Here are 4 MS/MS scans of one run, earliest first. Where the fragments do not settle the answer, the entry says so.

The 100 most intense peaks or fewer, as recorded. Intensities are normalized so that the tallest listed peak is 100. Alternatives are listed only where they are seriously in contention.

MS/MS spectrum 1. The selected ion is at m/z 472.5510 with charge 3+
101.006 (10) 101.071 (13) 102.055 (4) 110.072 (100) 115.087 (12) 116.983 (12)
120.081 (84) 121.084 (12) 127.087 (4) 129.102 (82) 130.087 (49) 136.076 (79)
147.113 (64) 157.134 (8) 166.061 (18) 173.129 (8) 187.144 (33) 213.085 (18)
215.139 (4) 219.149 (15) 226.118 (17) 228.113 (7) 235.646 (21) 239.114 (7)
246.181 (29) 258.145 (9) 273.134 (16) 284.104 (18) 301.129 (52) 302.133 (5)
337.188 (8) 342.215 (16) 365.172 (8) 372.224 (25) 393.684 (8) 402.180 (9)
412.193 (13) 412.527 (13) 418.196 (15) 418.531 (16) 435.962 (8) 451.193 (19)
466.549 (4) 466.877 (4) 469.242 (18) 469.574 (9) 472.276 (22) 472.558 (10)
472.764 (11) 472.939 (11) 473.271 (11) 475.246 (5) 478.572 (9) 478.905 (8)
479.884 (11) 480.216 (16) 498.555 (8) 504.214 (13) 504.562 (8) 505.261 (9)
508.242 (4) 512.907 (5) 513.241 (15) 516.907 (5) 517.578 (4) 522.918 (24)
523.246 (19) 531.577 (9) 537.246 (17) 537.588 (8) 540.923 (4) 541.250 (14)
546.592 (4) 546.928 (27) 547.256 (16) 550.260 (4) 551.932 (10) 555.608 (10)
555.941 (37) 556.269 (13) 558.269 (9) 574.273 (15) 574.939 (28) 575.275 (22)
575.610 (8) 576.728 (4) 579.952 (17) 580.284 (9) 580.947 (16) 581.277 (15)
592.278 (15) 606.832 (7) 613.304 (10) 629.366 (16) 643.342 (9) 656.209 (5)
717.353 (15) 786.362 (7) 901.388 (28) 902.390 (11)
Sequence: YHTIN[+0.9840]GHNCEVK
Match confidence: confident, 99%
Alternative assignments: n/a
Theoretical neutral mass: 1414.6299 Da; Precursor error: +0.9 ppm; Intensity explained: 39%; Order not shown by the fragments: N8-E10
Peak labels:
147.113 y1
246.181 y2
592.278 y5
365.172 y6(2+)
786.362 y7
393.684 y7(2+)
901.388 y8
451.193 y8(2+)
558.269 y10(2+)
418.196 y11(3+)
301.129 b2
402.180 b3
129.102 y1-H2O
130.087 y1-NH3
574.273 y5-H2O
576.728 b10-H2O(2+)
273.134 a2
466.549 parent-H2O(3+)
466.877 parent-NH3(3+)
102.055 Imm-E
110.072 Imm-H
136.076 Imm-Y
302.133 b2 13C
418.531 y11(3+) 13C
902.390 y8 13C

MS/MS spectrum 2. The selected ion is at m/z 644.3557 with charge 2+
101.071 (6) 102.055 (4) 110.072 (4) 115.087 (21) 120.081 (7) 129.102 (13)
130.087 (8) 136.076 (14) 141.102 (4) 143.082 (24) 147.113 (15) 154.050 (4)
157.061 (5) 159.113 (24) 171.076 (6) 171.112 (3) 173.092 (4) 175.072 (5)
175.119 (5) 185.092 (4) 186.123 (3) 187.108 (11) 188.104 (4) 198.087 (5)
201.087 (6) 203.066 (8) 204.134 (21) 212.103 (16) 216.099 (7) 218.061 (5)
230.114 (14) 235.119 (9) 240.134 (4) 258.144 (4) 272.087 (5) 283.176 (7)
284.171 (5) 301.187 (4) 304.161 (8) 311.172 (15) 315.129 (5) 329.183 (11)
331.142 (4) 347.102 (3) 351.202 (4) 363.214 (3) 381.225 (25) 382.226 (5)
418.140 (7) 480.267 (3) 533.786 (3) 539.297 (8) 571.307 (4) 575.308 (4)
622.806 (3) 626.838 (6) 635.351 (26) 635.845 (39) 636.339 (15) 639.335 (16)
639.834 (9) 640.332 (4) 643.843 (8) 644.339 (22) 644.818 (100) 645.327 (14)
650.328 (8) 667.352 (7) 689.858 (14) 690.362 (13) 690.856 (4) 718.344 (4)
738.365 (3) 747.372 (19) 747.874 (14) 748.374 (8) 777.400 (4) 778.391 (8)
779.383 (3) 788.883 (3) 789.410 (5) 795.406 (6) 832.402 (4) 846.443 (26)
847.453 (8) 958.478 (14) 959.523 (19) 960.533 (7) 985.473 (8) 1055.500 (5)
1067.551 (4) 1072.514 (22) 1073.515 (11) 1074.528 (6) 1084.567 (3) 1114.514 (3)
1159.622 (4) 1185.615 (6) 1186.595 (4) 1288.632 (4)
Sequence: QSLLGNIRSDGK
Match confidence: confident, 99%
Alternative assignments: n/a
Theoretical neutral mass: 1286.6943 Da; Precursor error: +2.0 ppm; Intensity explained: 28%; Order not shown by the fragments: N6-D10
Peak labels:
147.113 y1
204.134 y2
789.410 y7
846.443 y8
959.523 y9
480.267 y9(2+)
1159.622 y11
216.099 b2
329.183 b3
1084.567 b10
571.307 b11(2+)
129.102 y1-H2O
130.087 y1-NH3
186.123 y2-H2O
187.108 y2-NH3
198.087 b2-H2O
311.172 b3-H2O
1067.551 b10-NH3
533.786 b10-H2O(2+)
101.071 a1
188.104 a2
301.187 a3
635.351 parent-H2O(2+)
635.845 parent-NH3(2+)
847.453 y8 13C
960.533 y9 13C

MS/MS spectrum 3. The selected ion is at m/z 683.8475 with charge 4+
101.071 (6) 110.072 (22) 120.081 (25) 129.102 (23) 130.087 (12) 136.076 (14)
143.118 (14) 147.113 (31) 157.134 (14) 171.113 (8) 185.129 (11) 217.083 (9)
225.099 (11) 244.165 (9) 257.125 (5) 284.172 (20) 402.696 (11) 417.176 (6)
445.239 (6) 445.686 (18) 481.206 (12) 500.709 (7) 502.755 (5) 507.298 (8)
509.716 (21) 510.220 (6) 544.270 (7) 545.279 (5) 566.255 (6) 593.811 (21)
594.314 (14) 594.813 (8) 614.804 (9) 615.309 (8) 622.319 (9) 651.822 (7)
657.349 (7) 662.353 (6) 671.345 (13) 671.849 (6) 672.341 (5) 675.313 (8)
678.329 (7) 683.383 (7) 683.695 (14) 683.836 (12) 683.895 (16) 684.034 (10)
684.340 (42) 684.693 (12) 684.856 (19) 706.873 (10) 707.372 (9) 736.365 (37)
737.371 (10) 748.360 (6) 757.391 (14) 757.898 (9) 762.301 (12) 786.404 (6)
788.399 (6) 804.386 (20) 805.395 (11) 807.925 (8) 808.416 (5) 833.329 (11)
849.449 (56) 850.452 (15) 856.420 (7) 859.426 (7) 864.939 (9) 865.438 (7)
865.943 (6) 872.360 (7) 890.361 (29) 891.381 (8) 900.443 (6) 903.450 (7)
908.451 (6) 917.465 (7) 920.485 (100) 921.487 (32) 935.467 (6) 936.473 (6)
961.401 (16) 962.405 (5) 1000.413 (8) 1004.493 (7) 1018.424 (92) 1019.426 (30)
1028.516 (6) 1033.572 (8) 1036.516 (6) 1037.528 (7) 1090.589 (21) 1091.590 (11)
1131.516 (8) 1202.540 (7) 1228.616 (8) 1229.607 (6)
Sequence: VQRAVCM[+15.9949]LSNTTAIAEAW[+31.9898]ARLDHK
Match confidence: likely, 75%
Alternative assignments: another sequence or form (unlikely, 25%)
Peak labels:
147.113 y1
284.172 y2
1028.516 y8
1228.616 y10
614.804 y10(2+)
671.345 y11(2+)
706.873 y12(2+)
757.391 y13(2+)
807.925 y14(2+)
864.939 y15(2+)
908.451 y16(2+)
657.349 b6
804.386 b7
402.696 b7(2+)
917.465 b8
1004.493 b9
502.755 b9(2+)
788.399 b15(2+)
129.102 y1-H2O
130.087 y1-NH3
662.353 y11-H2O(2+)
856.420 y15-NH3(2+)
651.822 b12-H2O(2+)
101.071 Imm-Q
110.072 Imm-H
615.309 y10(2+) 13C
671.849 y11(2+) 13C
707.372 y12(2+) 13C
757.898 y13(2+) 13C
805.395 b7 13C
865.438 y15(2+) 13C
865.943 y15(2+) 13C2

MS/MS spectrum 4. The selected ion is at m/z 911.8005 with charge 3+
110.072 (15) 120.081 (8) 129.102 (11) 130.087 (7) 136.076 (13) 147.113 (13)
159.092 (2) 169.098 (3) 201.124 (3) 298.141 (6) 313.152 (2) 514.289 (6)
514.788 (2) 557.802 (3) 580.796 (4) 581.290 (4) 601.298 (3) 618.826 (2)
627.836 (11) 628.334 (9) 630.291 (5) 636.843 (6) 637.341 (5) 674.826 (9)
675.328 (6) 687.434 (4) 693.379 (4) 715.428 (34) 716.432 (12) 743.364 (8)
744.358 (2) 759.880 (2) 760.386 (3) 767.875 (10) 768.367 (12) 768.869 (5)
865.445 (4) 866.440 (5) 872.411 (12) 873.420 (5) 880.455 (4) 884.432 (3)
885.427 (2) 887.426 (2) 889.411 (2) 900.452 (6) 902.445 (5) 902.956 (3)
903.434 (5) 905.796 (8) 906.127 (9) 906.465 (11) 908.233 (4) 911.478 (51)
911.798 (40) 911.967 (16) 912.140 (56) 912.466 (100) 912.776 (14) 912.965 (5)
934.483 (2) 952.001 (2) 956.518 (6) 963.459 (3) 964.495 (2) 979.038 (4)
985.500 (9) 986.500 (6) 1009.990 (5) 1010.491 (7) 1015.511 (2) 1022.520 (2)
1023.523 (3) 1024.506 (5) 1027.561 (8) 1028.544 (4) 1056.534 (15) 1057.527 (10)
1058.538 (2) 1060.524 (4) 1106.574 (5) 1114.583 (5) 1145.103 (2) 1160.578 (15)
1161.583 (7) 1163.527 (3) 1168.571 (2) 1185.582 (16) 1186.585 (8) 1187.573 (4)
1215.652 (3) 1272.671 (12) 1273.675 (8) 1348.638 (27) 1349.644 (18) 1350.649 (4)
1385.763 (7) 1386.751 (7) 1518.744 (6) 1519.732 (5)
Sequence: GLFRAAVPSGASTGIYEALELRDN[-17.0265]DK
Match confidence: likely, 70%
Alternative assignments: another sequence or form (unlikely, 30%)
Peak labels:
147.113 y1
630.291 y5
743.364 y6
872.411 y7
985.500 y8
1056.534 y9
1185.582 y10
1348.638 y11
674.826 y11(2+)
1518.744 y13
759.880 y13(2+)
1009.990 y19(2+)
715.428 b7
956.518 b10
1027.561 b11
514.289 b11(2+)
1114.583 b12
557.802 b12(2+)
1215.652 b13
1272.671 b14
636.843 b14(2+)
1385.763 b15
693.379 b15(2+)
129.102 y1-H2O
130.087 y1-NH3
1168.571 y10-NH3
627.836 b14-H2O(2+)
866.440 b18-NH3(2+)
687.434 a7
905.796 parent-H2O(3+)
911.798 parent(3+)
313.152 PSGA internal
120.081 Imm-F
136.076 Imm-Y
514.788 b11(2+) 13C
628.334 b14-H2O(2+) 13C
637.341 b14(2+) 13C
675.328 y11(2+) 13C
716.432 b7 13C
760.386 y13(2+) 13C
873.420 y7 13C
906.127 parent-H2O(3+) 13C
906.465 parent-H2O(3+) 13C2
912.140 parent(3+) 13C
912.466 parent(3+) 13C2
986.500 y8 13C
1010.491 y19(2+) 13C
1186.585 y10 13C
1273.675 b14 13C
1349.644 y11 13C
1350.649 y11 13C2

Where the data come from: The sample derives from Mus musculus. Sample details: strain: C57BL/10J; extract: SDS lysate, MED FASP LysC and trypsin digest. Enzymatic digestion was performed using trypsin. MS2 spectra: HCD, acquired on Q Exactive HF.